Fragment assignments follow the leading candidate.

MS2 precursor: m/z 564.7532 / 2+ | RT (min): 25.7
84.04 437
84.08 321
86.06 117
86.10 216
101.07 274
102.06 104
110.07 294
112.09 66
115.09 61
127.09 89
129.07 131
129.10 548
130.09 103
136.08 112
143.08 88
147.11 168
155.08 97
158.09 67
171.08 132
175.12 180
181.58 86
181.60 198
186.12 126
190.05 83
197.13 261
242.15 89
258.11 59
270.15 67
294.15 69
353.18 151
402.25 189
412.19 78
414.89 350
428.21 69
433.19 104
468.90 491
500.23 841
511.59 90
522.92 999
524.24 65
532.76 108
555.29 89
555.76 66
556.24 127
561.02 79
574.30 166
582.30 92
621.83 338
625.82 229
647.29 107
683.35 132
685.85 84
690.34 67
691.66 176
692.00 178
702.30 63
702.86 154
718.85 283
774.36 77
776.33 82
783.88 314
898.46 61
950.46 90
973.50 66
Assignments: 84.04 = a1; 84.08 = K-NH3 immonium; 86.10 = L/I immonium; 101.07 = Q immonium; 102.06 = E immonium; 110.07 = H immonium; 129.10 = y1-H2O; 130.09 = y1-NH3; 147.11 = y1; 197.13 = a2; 294.15 = y2; 353.18 = b3; 500.23 = y8-H2O²⁺; 532.76 = precursor-CH4SO²⁺; 555.76 = precursor-H2O²⁺; 556.24 = precursor-NH3²⁺; 647.29 = y5; 776.33 = y6
Putative IDs:
1) [-17.0265]-QIQESEHM[+15.9949]K (strong)
Modifications: cyclisation to pyroglutamate on the N-terminus and oxidation on M8 | Molecular formula: C46H73N13O18S | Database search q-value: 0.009 | Species: Homo sapiens | Precursor neutral mass: 1127.492 Da | Order not shown by the fragments: Q1-Q3, S5-H7

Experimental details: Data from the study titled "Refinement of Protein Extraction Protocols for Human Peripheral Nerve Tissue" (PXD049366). The origin of the sample is Homo sapiens. Digestion was done with trypsin. Peptides were fragmented with HCD and the spectra were recorded on Orbitrap Eclipse.